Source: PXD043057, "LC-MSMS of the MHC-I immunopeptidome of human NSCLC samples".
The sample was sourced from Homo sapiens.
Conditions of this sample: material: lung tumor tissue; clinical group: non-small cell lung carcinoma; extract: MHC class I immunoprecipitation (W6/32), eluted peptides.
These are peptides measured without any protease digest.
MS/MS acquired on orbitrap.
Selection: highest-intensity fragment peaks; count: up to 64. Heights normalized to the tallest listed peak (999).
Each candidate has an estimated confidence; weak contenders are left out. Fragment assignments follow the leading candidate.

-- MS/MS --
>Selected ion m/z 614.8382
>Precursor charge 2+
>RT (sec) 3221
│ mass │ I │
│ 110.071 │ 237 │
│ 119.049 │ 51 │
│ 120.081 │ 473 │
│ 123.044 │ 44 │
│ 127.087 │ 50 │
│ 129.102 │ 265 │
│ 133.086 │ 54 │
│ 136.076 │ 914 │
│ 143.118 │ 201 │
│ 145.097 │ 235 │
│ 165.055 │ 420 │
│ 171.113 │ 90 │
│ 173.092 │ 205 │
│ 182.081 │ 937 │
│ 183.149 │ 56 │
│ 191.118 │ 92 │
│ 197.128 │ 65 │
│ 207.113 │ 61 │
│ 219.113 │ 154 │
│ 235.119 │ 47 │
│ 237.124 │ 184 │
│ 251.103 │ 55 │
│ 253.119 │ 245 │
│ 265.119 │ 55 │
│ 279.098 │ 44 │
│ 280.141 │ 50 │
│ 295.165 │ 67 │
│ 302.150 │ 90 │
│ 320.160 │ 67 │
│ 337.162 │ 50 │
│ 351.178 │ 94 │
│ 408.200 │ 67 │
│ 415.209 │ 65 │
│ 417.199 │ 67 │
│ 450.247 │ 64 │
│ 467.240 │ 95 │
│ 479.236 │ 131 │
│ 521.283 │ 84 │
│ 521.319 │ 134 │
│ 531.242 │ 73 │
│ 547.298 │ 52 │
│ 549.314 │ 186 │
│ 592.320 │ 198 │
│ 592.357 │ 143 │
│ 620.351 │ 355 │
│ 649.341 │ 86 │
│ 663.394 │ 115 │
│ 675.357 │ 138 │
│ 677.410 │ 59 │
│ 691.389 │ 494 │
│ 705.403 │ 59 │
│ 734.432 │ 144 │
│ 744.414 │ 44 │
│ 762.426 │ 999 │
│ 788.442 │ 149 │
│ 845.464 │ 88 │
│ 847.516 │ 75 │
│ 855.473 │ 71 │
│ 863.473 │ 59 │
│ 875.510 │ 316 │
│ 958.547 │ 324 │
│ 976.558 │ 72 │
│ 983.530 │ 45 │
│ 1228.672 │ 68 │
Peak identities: 182.081 is y1 | 253.119 is y2 | 171.113 is b2 | 549.314 is b6 | 620.351 is b7 | 691.389 is b8 | 762.426 is b9 | 875.510 is b10 | 976.558 is b11 | 744.414 is b9-H2O | 958.547 is b11-H2O | 143.118 is a2 | 521.319 is a6 | 592.357 is a7 | 663.394 is a8 | 734.432 is a9 | 847.516 is a10 | 1228.672 is prec | 145.097 is int(TA-CO) | 173.092 is int(TA) | 280.141 is int(AHA) | 337.162 is int(GAHA) | 351.178 is int(AHAA) | 110.071 is immonium H | 136.076 is immonium Y
Candidate sequences:
- GLLGAHAAAITAY (0.99)
PTMs: none | Formula: C56H89N15O16 | Theoretical neutral mass: 1227.6612 Da | Matched intensity: 62% | Cleavages seen: 8 of 12 | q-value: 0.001 | Precursor neutral mass: 1227.662 Da | Residues whose order the peaks leave open: G1-L2, L3-H6